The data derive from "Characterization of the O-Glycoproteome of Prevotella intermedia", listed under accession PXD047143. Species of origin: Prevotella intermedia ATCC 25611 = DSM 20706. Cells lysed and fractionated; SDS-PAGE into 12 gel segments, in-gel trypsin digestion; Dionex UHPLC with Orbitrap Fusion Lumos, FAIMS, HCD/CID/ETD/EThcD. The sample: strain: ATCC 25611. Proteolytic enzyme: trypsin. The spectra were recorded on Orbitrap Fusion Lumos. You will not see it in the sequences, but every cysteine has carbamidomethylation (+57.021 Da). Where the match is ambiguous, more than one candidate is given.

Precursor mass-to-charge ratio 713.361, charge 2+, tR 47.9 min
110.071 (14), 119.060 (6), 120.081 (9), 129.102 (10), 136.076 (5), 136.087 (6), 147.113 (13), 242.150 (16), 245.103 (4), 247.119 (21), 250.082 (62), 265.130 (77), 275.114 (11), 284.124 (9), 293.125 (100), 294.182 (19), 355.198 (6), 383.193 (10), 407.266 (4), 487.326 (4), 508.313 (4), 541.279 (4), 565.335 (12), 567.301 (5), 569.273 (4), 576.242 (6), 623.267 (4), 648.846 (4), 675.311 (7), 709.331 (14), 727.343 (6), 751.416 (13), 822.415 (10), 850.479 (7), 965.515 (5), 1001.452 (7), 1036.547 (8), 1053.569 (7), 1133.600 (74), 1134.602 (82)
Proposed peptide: (+26)-EHPADVWGTIFK
Probability correct: 0.65
Other candidates: other (confidence 0.35)
Neutral mass: 1424.707 Da
Peak labels:
110.071 14 imm. H
119.060 6 ?
120.081 9 imm. F
129.102 10 y1-H2O
136.076 5 ?
136.087 6 ?
147.113 13 y1
242.150 16 ?
245.103 4 ?
247.119 21 ?
250.082 62 ?
265.130 77 a2
275.114 11 b2-H2O
284.124 9 internal-PAD
293.125 100 b2
294.182 19 y2
355.198 6 ?
383.193 10 internal-PADV
407.266 4 y3
487.326 4 ?
508.313 4 y4
541.279 4 ?
565.335 12 y5
567.301 5 y10^2
569.273 4 internal-PADVW
576.242 6 b5
623.267 4 ?
648.846 4 ?
675.311 7 b6
709.331 14 ?
727.343 6 ?
751.416 13 y6
822.415 10 ?
850.479 7 y7
965.515 5 y8
1001.452 7 b9-H2O
1036.547 8 y9
1053.569 7 ?
1133.600 74 y10
1134.602 82 y10 iso1